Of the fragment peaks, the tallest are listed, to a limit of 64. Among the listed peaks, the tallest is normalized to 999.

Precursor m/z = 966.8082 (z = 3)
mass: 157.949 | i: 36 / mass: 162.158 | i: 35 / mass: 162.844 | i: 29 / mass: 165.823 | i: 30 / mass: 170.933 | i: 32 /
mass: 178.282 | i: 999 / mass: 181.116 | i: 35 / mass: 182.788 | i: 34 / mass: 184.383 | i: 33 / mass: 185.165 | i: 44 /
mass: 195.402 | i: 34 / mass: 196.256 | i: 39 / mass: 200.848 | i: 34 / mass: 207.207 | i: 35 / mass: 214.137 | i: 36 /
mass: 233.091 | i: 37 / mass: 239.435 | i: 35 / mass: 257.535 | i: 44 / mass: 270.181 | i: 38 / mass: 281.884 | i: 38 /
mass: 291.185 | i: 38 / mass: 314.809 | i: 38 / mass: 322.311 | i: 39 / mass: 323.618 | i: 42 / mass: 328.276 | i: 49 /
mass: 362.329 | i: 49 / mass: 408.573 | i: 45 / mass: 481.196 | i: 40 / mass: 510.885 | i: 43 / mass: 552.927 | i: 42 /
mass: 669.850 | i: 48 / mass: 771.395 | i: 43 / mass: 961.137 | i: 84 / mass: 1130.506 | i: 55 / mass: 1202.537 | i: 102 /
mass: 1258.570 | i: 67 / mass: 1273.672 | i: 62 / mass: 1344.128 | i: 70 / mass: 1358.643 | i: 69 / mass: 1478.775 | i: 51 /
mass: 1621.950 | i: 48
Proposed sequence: VLGILNKQEYDHMVQDTVSFYENR (uncertain, 60%)
Marked peaks:
mass: 157.949 | i: 36 | annotation: unassigned / mass: 162.158 | i: 35 | annotation: unassigned / mass: 162.844 | i: 29 | annotation: unassigned / mass: 165.823 | i: 30 | annotation: unassigned / mass: 170.933 | i: 32 | annotation: unassigned /
mass: 178.282 | i: 999 | annotation: unassigned / mass: 181.116 | i: 35 | annotation: unassigned / mass: 182.788 | i: 34 | annotation: unassigned / mass: 184.383 | i: 33 | annotation: unassigned / mass: 185.165 | i: 44 | annotation: a2 /
mass: 195.402 | i: 34 | annotation: unassigned / mass: 196.256 | i: 39 | annotation: unassigned / mass: 200.848 | i: 34 | annotation: unassigned / mass: 207.207 | i: 35 | annotation: unassigned / mass: 214.137 | i: 36 | annotation: unassigned /
mass: 233.091 | i: 37 | annotation: unassigned / mass: 239.435 | i: 35 | annotation: unassigned / mass: 257.535 | i: 44 | annotation: unassigned / mass: 270.181 | i: 38 | annotation: b3 / mass: 281.884 | i: 38 | annotation: unassigned /
mass: 291.185 | i: 38 | annotation: unassigned / mass: 314.809 | i: 38 | annotation: unassigned / mass: 322.311 | i: 39 | annotation: unassigned / mass: 323.618 | i: 42 | annotation: unassigned / mass: 328.276 | i: 49 | annotation: unassigned /
mass: 362.329 | i: 49 | annotation: unassigned / mass: 408.573 | i: 45 | annotation: unassigned / mass: 481.196 | i: 40 | annotation: unassigned / mass: 510.885 | i: 43 | annotation: unassigned / mass: 552.927 | i: 42 | annotation: unassigned /
mass: 669.850 | i: 48 | annotation: unassigned / mass: 771.395 | i: 43 | annotation: b13(2+) / mass: 961.137 | i: 84 | annotation: parent-NH3(3+) / mass: 1130.506 | i: 55 | annotation: y9 / mass: 1202.537 | i: 102 | annotation: unassigned /
mass: 1258.570 | i: 67 | annotation: y10 / mass: 1273.672 | i: 62 | annotation: b11 / mass: 1344.128 | i: 70 | annotation: unassigned / mass: 1358.643 | i: 69 | annotation: unassigned / mass: 1478.775 | i: 51 | annotation: unassigned /
mass: 1621.950 | i: 48 | annotation: unassigned

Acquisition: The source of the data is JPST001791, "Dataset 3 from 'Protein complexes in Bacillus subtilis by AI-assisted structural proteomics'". This sample is of Bacillus subtilis subsp. subtilis str. 168 origin. Experimental condition: strain: 168; material: cells, soluble proteome; treatment: in-cell crosslinking with DSSO; extract: crosslinked peptides enriched by cation exchange and size exclusion chromatography. Digested with trypsin. Spectra from Orbitrap Fusion Lumos.